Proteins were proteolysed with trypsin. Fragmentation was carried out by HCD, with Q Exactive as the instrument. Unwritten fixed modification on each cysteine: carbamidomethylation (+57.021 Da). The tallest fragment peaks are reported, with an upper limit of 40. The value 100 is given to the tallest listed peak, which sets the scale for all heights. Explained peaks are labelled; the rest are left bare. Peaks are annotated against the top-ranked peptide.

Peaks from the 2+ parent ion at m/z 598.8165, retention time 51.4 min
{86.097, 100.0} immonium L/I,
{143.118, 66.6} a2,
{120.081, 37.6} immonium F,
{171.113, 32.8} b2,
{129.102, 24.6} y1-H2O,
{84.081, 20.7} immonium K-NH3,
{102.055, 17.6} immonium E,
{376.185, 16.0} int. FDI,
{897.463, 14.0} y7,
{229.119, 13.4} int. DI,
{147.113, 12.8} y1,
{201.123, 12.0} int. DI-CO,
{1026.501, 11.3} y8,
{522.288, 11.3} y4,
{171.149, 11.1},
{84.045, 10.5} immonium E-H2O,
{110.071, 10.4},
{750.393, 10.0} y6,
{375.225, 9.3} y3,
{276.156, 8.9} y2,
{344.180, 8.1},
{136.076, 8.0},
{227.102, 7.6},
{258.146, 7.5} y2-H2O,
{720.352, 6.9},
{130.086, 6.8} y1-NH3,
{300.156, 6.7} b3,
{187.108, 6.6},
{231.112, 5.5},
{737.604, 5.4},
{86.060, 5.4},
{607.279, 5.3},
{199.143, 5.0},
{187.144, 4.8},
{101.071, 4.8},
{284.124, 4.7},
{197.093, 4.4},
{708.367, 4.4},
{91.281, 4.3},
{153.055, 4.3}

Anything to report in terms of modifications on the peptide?
No, there is none to report.

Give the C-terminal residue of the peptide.
K, that is, lysine.

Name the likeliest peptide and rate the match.
GLEFDIFVEK - firm, 99%

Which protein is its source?
Xanthine phosphoribosyltransferase (xpt, B0MFA6, Anaerostipes caccae), residues 134 to 143.